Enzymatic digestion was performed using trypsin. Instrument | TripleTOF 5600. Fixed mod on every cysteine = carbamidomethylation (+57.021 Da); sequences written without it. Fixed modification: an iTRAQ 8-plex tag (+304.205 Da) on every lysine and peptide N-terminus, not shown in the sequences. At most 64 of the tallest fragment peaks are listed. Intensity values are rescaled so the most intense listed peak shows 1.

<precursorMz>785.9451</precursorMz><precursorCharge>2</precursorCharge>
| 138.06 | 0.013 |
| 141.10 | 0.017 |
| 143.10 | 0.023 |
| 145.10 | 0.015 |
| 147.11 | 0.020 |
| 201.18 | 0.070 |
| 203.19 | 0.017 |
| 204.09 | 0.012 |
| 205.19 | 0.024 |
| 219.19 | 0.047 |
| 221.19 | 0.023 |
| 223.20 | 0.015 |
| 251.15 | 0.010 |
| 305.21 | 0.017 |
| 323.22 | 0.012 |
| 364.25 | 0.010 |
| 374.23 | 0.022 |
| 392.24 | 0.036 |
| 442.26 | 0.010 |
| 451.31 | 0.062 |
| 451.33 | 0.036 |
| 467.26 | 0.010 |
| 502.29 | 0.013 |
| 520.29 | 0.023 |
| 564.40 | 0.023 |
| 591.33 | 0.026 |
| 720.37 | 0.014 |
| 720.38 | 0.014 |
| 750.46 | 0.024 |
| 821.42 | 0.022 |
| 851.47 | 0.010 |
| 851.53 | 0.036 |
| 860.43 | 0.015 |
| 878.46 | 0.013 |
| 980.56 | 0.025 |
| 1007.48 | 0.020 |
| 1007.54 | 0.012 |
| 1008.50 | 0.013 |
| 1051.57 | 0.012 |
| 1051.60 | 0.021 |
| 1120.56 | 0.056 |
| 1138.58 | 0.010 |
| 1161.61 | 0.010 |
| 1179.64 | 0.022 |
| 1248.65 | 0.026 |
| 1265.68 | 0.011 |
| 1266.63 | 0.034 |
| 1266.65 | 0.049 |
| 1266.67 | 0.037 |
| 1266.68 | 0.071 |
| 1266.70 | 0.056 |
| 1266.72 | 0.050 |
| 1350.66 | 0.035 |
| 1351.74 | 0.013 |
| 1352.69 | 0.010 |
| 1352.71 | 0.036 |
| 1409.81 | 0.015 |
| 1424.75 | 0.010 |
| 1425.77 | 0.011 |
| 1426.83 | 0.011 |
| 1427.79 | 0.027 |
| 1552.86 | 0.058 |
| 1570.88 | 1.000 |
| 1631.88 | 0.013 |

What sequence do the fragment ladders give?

The uncharged mass of the precursor at m/z 785.9451 (2+) is 1569.876 Da.

y series, read from the C-terminus, starting from water plus a proton (19.018):
y1 451.33: +432.31 = K(+304.21)
y2 564.40: +113.07 = L/I
y ion 750.46: +186.06 = perhaps W, or A + D, or E + G (order unknown)
y ion 851.53: +101.07 = T
y ion 980.56: +129.03 = E
y ion 1051.60: +71.04 = A
Taking the last y ion from MH+ leaves 519.28 = perhaps N + T, or Q + S, after taking off the terminal +304.21 (order unknown)

b ions, from the N-terminus, starting at a proton (1.007):
b1 392.24: +391.23 = S with the terminal +304.21
b2 520.29: +128.05 = Q
b3 591.33: +71.04 = A
b4 720.38: +129.05 = E
b5 821.42: +101.04 = T
b6 878.46: +57.04 = G
Taking water and the last b ion from MH+ leaves 674.41 = a gap, not read here

Across the two ladders, b 878.46 to the complement of y 564.40: 129.03 = E

Assigned peptide SQAETGEIK, theoretical mass 1569.882 Da. Caveat: nothing in these steps tells L from I.

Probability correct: 99%
Explained peaks: 451.33 y1, 564.40 y2, 750.46 y4, 851.53 y5, 980.56 y6, 1051.60 y7, 1179.64 y8, 392.24 b1, 520.29 b2, 591.33 b3, 720.38 b4, 821.42 b5, 878.46 b6, 1007.48 b7, 1120.56 b8, 502.29 b2-H2O, 860.43 b6-H2O, 364.25 a1, 1570.88 precursor, 305.21 tag ion